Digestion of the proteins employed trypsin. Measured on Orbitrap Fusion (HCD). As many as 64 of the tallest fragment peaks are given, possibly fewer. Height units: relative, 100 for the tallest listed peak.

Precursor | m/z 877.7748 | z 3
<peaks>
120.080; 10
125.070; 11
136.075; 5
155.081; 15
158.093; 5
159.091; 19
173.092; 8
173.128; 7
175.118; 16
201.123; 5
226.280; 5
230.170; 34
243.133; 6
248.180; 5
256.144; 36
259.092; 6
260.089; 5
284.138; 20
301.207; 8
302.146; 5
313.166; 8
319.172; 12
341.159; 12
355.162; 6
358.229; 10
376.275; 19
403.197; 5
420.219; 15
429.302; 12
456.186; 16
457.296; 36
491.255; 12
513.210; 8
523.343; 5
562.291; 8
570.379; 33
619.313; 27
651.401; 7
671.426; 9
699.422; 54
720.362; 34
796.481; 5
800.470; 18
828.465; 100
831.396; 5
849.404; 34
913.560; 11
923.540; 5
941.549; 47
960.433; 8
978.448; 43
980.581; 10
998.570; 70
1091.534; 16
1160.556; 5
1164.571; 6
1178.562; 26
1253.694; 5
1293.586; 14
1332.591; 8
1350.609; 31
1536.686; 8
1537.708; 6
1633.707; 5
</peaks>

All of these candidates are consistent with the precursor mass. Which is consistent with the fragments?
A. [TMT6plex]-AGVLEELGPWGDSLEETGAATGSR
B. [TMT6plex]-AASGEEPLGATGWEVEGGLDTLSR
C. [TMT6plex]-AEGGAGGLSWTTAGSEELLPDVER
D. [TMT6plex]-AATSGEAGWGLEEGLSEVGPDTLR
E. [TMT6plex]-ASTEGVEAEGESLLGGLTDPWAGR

A, that is, [TMT6plex]-AGVLEELGPWGDSLEETGAATGSR.

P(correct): 0.99
Fragment annotation: internal-GP 155.081 | y1-NH3 158.093 | Imm-W 159.091 | internal-AT 173.092 | internal-SL-CO 173.128 | y1 175.118 | internal-SL 201.123 | intact tag 230.170 | internal-LE 243.133 | internal-PW-CO 256.144 | internal-EE 259.092 | internal-GDS 260.089 | internal-PW 284.138 | b1 301.207 | y3-NH3 302.146 | y3 319.172 | internal-GPW 341.159 | b2 358.229 | y4-NH3 403.197 | y4 420.219 | a3 429.302 | internal-PWGD 456.186 | b3 457.296 | y5 491.255 | y6 562.291 | b4 570.379 | y7 619.313 | a5 671.426 | b5 699.422 | y8 720.362 | a6 800.470 | b6 828.465 | y9-H2O 831.396 | y9 849.404 | a7 913.560 | b7-H2O 923.540 | b7 941.549 | y10-H2O 960.433 | y10 978.448 | b8 998.570 | y11 1091.534 | y12-H2O 1160.556 | y12 1178.562 | y13 1293.586 | y14-H2O 1332.591 | y14 1350.609 | y15 1536.686